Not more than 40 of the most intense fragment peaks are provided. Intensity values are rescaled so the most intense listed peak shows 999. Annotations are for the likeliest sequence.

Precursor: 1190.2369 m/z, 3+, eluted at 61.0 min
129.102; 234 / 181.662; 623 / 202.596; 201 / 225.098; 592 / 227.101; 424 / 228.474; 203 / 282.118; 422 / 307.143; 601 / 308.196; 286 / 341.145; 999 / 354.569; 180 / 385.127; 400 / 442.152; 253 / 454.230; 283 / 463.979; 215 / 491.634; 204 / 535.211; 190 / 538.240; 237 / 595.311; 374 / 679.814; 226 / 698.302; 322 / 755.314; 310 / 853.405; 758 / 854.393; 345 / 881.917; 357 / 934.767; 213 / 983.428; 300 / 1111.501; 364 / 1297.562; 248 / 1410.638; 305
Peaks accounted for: 307.14 = y2, 853.41 = y15²⁺, 225.10 = b2, 385.13 = b3, 755.31 = b6, 854.39 = b7, 983.43 = b8, 1111.50 = b9, 1297.56 = b11, 129.10 = y1-H2O, 308.20 = int(LPP), 341.15 = int(PEN), 454.23 = int(IPEN), 595.31 = int(PPLTAD)
Possible sequences:
1. SHC(cam)IAE(cam)VEKDAIPENLPPLTADFAEDKDVC(cam)K	0.25
2. SH(cam)C(cam)IAEVEKDAIPENLPPLTADFAEDKDVC(cam)K	0.10
3. something else	0.65
The site of the modification is ambiguous.
Observed mass: 3567.689 Da

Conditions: This one is from Mus musculus. The sample: material: keratinocytes; genotype: Cre-inducible TurboID-MAP3K1 transgenic. Proteolytic enzyme: trypsin. These are HCD spectra acquired on Orbitrap Eclipse.